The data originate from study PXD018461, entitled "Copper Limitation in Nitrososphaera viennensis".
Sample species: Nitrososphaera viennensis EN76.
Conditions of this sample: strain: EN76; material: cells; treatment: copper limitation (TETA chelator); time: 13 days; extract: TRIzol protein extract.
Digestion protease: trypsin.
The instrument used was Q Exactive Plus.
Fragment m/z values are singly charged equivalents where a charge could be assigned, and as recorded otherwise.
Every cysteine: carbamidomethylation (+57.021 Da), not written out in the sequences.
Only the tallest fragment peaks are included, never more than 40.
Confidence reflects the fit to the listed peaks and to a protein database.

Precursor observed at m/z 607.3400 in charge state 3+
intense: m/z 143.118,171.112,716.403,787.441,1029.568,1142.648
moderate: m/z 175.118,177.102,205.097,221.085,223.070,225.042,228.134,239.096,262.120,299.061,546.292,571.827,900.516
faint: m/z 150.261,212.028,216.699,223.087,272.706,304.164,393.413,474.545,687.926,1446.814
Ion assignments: 143.12 [a2+] | 171.11 [b2+] | 175.12 [y1+] | 177.10 [internal GF-CO] | 205.10 [internal GF] | 228.13 [b3+] | 304.16 [internal GFV] | 546.29 [y5+] | 571.83 [y11++] | 716.40 [y7+] | 787.44 [y8+] | 900.52 [y9+] | 1029.57 [y10+] | 1142.65 [y11+]
Suggested sequence: VAGFGFVIELAGLKGADR - confident, 99%
Calculated mass: 1818.9992 Da | Protein match: Adenine phosphoribosyltransferase (apt, A0A060HL96) | Protein's organism: Nitrososphaera viennensis | Measured neutral mass: 1818.998 Da | Order not shown by the fragments: V1-A2, F4-V7, G12-L13, K14-D17